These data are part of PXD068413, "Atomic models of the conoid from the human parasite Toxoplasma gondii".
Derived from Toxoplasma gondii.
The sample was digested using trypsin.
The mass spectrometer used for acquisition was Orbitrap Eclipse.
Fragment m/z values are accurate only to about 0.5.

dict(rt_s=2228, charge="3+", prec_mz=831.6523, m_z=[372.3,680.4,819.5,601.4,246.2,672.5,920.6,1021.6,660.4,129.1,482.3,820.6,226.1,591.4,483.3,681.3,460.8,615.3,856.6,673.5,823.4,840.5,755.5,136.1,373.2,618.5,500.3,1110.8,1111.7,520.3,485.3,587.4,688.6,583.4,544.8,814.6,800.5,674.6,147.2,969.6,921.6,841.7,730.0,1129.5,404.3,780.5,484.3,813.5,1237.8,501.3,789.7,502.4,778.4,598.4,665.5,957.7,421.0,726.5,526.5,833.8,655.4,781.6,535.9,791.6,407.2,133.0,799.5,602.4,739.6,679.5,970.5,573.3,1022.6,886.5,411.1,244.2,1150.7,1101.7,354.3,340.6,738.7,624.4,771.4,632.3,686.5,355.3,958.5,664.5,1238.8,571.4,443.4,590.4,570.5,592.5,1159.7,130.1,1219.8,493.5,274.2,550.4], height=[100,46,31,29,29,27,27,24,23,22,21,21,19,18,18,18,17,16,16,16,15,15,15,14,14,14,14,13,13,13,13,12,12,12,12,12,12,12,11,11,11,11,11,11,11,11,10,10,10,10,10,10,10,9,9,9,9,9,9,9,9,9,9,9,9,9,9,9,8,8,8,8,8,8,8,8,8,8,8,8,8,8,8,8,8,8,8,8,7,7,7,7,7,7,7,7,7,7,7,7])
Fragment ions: a1 133.0 | imm. Y 136.1 | y2-H2O 244.2 | a2 246.2 | b2 274.2 | y7++ 421.0 | y4 482.3 | y5 583.4 | b11++ 632.3 | y6 680.4 | y6 isotope 681.3 | a7 771.4 | b7 799.5 | y7-NH3 823.4 | y7 840.5 | y8 969.6 | y8 isotope 970.5 | y19++ 1110.8 | y9 1129.5
Possible sequences:
* C(+57.02)IDDASHEN(+0.98)GYTC(+57.02)EC(+57.02)PTGYSR 85%
Error: +1.4 ppm | Backbone bonds with an ion: 9 of 20 | Precursor neutral mass: 2491.935 Da